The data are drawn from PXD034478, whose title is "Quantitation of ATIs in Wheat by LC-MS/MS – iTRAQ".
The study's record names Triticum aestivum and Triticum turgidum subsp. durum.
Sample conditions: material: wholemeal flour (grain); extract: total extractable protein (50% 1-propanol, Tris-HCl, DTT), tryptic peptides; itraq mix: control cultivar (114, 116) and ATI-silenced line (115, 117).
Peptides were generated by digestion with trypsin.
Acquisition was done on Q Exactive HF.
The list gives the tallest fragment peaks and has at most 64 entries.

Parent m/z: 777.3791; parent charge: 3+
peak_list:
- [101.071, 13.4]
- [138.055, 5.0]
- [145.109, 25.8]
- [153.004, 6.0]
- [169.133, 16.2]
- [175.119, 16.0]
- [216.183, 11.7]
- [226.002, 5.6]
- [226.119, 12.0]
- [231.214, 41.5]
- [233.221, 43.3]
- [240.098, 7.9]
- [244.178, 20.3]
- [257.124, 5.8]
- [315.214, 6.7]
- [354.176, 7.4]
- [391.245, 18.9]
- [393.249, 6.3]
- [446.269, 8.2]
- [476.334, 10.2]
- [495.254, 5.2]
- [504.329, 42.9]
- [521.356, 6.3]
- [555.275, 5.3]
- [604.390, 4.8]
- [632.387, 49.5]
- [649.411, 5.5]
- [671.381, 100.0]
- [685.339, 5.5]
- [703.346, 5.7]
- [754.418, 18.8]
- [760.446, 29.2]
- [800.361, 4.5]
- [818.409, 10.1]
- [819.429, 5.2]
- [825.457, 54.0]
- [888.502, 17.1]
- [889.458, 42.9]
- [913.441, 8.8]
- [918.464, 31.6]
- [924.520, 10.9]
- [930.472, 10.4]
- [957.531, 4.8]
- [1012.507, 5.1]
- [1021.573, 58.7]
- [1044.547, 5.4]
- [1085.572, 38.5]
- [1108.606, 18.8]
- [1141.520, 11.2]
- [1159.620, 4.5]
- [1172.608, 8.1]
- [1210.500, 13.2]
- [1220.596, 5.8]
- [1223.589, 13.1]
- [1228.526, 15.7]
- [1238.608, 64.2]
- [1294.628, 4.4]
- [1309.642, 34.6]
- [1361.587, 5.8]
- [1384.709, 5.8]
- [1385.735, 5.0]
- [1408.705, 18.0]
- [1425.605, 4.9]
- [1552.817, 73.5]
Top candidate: [iTRAQ4plex]-VFLQQQC[Methylthio]SPVAM[Oxidation]QRC[Methylthio]LAR (0.90)
Backbone bonds with an ion: 8 of 17 | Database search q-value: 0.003 | Order not fixed by the main ion series: C7-P9, V10-A17
Identified fragments: 175.119 is y1 +R | 555.275 is y9++ | 244.178 is b1 +[iTRAQ4plex]-V | 391.245 is b2 +F | 504.329 is b3 +L | 632.387 is b4 +Q | 760.446 is b5 +Q | 888.502 is b6 +Q | 216.183 is a1 | 476.334 is a3 | 604.390 is a4 | 101.071 is Q immonium | 145.109 is intact tag